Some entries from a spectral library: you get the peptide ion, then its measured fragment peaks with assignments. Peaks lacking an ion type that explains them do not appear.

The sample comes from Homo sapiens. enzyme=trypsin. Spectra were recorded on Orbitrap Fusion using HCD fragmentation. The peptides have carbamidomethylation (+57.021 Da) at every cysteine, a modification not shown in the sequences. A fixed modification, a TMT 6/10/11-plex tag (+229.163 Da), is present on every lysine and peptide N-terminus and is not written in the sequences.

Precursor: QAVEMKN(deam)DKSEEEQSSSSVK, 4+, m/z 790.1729
230.170	100	tag ion
330.234	11	a1
358.229	33	b1
376.275	56	y1
429.266	24	b2
475.344	23	y2
528.335	15	b3
562.377	34	y3
573.341	24	b6(2+)
578.331	5	b9(3+)
630.853	85	b7(2+)
649.407	30	y4
657.378	22	b4
688.367	33	b8(2+)
693.374	20	b12(3+)
779.066	22	b14(3+)
785.667	21	parent-H2O(4+)
785.920	47	parent-NH3(4+)
786.171	33	parent-NH3(4+) 13C
805.460	7	y6-H2O
808.085	14	b15(3+)
823.472	40	y6
834.440	8	y16(3+)
837.099	6	b16(3+)
866.106	5	b17(3+)
891.978	30	y12(2+)
895.117	6	b18(3+)
934.157	14	y19(3+)
940.494	6	y13-H2O(2+)
940.984	8	y13-NH3(2+)
949.491	56	y13(2+)
951.522	19	y7
1007.010	14	y14(2+)
1260.697	10	b7
ID confidence: almost certain, 99%